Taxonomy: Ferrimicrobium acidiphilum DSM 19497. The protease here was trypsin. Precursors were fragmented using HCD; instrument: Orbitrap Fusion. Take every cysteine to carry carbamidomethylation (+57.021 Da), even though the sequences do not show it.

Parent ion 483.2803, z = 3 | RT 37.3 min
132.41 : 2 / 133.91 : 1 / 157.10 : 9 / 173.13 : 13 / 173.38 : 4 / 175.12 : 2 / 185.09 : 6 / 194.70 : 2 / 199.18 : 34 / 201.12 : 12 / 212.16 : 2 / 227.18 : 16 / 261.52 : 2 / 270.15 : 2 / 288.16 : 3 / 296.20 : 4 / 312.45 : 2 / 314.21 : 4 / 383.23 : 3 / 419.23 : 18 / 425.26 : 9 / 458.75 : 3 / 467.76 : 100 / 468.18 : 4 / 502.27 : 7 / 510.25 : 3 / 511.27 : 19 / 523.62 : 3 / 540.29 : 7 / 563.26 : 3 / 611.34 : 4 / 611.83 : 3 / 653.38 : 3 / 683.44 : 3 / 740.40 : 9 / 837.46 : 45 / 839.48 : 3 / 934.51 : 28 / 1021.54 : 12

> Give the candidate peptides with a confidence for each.
LLSLSPPSIDHIR (confident)

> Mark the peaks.
internal SP-CO at 157.10, internal LS-CO at 173.13, y1 at 175.12, internal SP at 185.09, a2 at 199.18, internal LS at 201.12, b2 at 227.18, internal SLS-H2O at 270.15, internal SLS at 288.16, b3-H2O at 296.20, b3 at 314.21, y7++ at 419.23, y3 at 425.26, y8-H2O++ at 458.75, y8++ at 467.76, y9-H2O++ at 502.27, internal PPSID at 510.25, y9++ at 511.27, y4 at 540.29, y11++ at 611.34, y5 at 653.38, y6 at 740.40, y7 at 837.46, y8 at 934.51, y9 at 1021.54

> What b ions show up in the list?
b2 and b3.

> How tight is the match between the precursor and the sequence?
m/z (calc) = 483.2804; error = -0.3 ppm.